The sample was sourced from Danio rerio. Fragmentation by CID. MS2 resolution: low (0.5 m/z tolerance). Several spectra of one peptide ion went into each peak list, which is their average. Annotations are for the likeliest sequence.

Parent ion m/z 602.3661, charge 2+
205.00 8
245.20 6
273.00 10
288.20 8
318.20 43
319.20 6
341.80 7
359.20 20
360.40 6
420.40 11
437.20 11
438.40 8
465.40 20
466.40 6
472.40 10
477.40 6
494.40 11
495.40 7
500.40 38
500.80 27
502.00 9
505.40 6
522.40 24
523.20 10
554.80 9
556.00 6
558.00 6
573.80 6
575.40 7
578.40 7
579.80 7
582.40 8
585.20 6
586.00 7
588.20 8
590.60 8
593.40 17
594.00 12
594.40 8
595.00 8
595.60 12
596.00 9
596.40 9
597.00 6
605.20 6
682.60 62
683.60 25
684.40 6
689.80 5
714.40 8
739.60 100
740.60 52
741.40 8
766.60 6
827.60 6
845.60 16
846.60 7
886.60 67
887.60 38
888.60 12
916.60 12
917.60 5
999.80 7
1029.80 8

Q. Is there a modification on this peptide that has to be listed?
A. No.

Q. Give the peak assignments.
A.
y2: 288.20
y3: 359.20
y4: 472.40
y6: 682.60
y6^2: 341.80
y7: 739.60
y8: 886.60
y9: 999.80
y9^2: 500.40
b3: 318.20
b4: 465.40
b5: 522.40
b8: 845.60
b9: 916.60
b10: 1029.80
b7-18: 714.40
b8-18: 827.60
a5: 494.40
p-18^2: 593.40
y3+i: 360.40
b4+i: 466.40
y6+i: 683.60
y7+i: 740.60
b8+i: 846.60
y8+i: 887.60
b9+i: 917.60

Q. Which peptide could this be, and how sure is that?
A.
#1 GFLFGPLLALR (high)

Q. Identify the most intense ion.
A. The peak at m/z 739.60 is assigned to y7, which represents the last 7 residues (GPLLALR), charge 1+.

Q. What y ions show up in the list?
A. y2, y3, y4, y6, y7, y8 and y9.